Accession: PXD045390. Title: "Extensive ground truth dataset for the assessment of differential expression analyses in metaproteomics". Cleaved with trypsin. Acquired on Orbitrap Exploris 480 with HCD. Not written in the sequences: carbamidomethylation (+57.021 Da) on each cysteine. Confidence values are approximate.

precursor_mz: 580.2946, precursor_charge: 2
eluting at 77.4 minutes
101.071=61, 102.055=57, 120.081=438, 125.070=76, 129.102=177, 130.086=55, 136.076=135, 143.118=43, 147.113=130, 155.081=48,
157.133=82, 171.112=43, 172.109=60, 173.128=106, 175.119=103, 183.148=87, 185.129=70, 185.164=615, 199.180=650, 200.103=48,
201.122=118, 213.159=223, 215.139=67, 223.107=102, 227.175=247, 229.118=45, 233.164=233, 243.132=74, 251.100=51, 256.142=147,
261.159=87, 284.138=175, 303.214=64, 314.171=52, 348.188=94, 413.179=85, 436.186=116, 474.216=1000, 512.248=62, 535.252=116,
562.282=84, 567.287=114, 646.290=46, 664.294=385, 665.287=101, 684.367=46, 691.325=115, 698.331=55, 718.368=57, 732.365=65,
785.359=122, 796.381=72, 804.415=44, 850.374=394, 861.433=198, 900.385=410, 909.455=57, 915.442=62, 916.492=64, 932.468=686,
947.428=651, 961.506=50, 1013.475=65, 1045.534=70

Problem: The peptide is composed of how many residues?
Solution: The peptide is 9 residues long.

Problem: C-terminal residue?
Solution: Lysine (K).

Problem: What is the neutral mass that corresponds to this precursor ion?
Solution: 1158.575 Da = 2 × (m/z − 1.00728).

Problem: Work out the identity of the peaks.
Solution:
474.216  y7++
947.428  y7+
185.164  a2+
850.374  y6+
664.294  y5+
213.159  b2+
129.102  y1-H2O+
147.113  y1+
535.252  y4+
436.186  y3+
413.179  int(PWE)
1013.475  b8+
512.248  int(VPWE)
102.055  imm. E
130.086  y1-NH3+
646.290  y5-H2O+

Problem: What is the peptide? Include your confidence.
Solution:
  IVPWEVCEK (0.99)
Probably co-isolated: LIAGLEDVSGGK (2+), giving b2+ 227.175, y4+ 348.188, y6+ 562.282, y7+ 691.325, y9+ 861.433, y10+ 932.468